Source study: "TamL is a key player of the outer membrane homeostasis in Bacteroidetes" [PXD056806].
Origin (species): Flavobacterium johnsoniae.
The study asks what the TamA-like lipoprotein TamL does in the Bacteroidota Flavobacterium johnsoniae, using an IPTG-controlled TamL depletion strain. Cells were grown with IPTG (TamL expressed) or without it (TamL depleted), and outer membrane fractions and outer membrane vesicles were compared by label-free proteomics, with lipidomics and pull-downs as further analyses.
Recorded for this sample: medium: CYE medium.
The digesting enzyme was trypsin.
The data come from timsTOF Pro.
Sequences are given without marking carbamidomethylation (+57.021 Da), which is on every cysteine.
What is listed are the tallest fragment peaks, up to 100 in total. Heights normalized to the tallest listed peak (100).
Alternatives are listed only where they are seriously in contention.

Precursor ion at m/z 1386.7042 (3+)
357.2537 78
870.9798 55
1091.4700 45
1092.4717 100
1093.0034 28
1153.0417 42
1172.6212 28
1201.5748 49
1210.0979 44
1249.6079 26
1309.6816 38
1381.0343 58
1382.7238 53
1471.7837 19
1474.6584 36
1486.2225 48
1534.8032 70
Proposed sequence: ASYGEAGNNNIPVGQQTQIFQSIPTAWIN[Deamidated]GVTSVWAIPK 0.45
Fragment assignments:
y3+ 357.2537
y16++ 870.9798
b11+ 1091.4700
y11+ 1172.6212
p-NH3+++ 1381.0343
y13+ 1471.7837